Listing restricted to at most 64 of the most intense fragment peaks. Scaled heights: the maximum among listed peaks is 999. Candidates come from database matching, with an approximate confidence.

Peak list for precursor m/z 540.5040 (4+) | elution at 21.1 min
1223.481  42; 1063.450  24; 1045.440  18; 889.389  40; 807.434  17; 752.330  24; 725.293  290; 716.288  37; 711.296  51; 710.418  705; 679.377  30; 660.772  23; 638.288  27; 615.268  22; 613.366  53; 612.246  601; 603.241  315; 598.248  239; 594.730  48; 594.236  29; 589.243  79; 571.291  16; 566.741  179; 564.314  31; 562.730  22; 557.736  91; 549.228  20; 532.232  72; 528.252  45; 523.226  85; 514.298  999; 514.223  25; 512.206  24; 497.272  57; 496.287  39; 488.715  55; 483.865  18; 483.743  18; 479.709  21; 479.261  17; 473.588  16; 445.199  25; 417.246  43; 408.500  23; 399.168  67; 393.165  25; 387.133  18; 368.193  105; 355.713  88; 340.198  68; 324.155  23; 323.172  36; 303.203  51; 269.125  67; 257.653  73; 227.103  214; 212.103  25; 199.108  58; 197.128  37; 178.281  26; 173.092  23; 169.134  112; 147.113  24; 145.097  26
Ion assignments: {"y1": 147.113, "y3": 303.203, "y4": 417.246, "y5": 514.298, "y5++": 257.653, "y6": 613.366, "y7": 710.418, "y7++": 355.713, "b2": 173.092, "b6": 638.288, "b7": 752.330, "b8": 889.389, "b8++": 445.199, "b9++": 488.715, "b10": 1063.450, "b10++": 532.232, "b11": 1223.481, "b11++": 612.246, "b11+++": 408.500, "b12++": 660.772, "b13++": 725.293, "b13+++": 483.865, "y5-NH3": 497.272, "b9-H2O++": 479.709, "b10-H2O": 1045.440, "b10-H2O++": 523.226, "b11-H2O++": 603.241, "b13-H2O++": 716.288, "a2": 145.097, "int. PV-CO": 169.134, "int. PV": 197.128, "int. PE-CO": 199.108, "int. PN": 212.103, "int. PE": 227.103, "int. PNG": 269.125, "int. PEP": 324.155, "int. VPNG": 368.193, "int. C(+57.02)PE": 387.133, "int. PVPNGV": 564.314}
Call: ATDNHVNHSSC(+57.02)PEPVPNGVK
Chance of being right: 99%
Mods: carbamidomethylation on C11 | Chemical formula: C89H139N29O32S | Theoretical neutral mass: 2157.9862 Da | Error: +0.3 ppm | Share of listed intensity explained: 79% | Backbone bonds with an ion: 14 of 19 | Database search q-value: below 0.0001 | From protein: M-phase phosphoprotein 9 (MPHOSPH9, Q99550) | Organism: Homo sapiens

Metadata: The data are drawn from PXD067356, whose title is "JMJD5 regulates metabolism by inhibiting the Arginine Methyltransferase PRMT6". Species in the dataset: Homo sapiens and Mus musculus. The study asks how the dioxygenase JMJD5 acts on its targets and identifies arginine hydroxylation of ISY1, which then inhibits PRMT6. These runs analyse ISY1 in the presence of wild-type or catalytically dead JMJD5, in triplicate, presumably to detect the JMJD5-dependent hydroxylation. Experimental condition: genotype: JMJD5 catalytically dead mutant. Proteins were proteolysed with trypsin. How were the spectra acquired? On Orbitrap Fusion Lumos, using HCD.